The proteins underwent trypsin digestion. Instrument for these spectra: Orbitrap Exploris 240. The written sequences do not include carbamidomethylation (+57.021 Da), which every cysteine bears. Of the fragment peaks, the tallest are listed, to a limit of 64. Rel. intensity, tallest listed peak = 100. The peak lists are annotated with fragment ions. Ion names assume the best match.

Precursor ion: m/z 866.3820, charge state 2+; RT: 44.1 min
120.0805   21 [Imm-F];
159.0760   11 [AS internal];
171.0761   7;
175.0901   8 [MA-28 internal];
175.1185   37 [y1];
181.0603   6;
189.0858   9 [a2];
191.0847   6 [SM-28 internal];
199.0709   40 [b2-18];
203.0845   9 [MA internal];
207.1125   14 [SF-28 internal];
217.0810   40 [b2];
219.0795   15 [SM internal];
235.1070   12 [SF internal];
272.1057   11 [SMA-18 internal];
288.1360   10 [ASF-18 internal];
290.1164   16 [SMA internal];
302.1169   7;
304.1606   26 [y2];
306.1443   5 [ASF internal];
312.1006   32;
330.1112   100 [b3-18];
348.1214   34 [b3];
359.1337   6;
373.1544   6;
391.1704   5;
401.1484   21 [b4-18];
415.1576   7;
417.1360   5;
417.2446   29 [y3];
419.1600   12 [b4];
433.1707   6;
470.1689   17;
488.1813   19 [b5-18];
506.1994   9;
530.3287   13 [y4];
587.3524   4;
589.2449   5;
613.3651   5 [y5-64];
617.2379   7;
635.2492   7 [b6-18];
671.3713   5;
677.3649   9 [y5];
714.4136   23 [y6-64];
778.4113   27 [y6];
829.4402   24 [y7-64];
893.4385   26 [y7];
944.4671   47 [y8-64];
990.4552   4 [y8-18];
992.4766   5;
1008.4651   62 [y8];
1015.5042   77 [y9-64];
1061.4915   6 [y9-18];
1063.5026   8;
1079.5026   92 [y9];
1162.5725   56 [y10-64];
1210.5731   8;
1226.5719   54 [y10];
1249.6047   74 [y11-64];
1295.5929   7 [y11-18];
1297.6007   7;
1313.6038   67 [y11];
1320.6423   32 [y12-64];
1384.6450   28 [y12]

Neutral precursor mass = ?
Applying (m/z − 1.00728) × 2 yields 1730.749 Da.

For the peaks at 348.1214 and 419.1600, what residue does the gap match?
The interval measures 71.0386 and matches alanine (A), residue mass 71.0371.

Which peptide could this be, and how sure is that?
ESMASFADDTM(ox)IIER (confidence 0.99)